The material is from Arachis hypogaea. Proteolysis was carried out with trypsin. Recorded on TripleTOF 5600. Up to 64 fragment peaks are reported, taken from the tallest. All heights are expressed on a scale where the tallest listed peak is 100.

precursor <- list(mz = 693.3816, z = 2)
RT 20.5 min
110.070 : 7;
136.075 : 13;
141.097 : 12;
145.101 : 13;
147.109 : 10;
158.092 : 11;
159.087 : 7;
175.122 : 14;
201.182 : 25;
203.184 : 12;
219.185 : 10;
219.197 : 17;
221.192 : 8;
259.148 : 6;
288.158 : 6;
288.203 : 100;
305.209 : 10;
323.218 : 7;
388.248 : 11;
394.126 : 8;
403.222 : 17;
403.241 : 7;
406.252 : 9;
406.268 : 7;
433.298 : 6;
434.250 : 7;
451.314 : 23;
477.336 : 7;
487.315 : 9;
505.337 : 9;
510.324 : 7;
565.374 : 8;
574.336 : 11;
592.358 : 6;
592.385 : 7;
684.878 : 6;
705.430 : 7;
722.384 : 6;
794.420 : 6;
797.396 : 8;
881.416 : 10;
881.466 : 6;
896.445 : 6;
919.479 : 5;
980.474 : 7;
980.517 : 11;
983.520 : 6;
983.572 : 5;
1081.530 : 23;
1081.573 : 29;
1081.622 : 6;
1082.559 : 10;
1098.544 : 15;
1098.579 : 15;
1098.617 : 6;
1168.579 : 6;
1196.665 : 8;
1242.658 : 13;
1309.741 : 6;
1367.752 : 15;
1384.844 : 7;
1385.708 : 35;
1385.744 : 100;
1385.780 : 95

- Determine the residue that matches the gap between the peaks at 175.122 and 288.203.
  A residue mass of 113.084, that of leucine or isoleucine (L/I), matches the observed gap of 113.081.

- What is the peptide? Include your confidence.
  1. [iTRAQ8plex]-TVSIYDDLR (prob. 99%)

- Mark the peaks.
  136.075: imm(Y), 158.092: y1-NH3, 175.122: y1, 288.203: y2, 403.222: y3, 406.268: b1, 477.336: a2, 487.315: b2-H2O, 505.337: b2, 592.358: b3, 684.878: parent-NH3++, 794.420: y6, 881.466: y7, 980.517: y8, 983.520: b6, 1098.579: b7, 1385.780: parent

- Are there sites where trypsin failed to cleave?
  There are none.

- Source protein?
  TOG domain-containing protein (Ahy_A06g027591, A0A445CP60), residues 57 to 65; the same sequence is also encoded elsewhere (other genes: 1).

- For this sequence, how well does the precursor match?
  The computed m/z is 693.3825; the error is therefore -1.3 ppm.

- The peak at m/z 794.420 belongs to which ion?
  m/z 794.420 = y6; the last 6 residues (IYDDLR), charge 1+.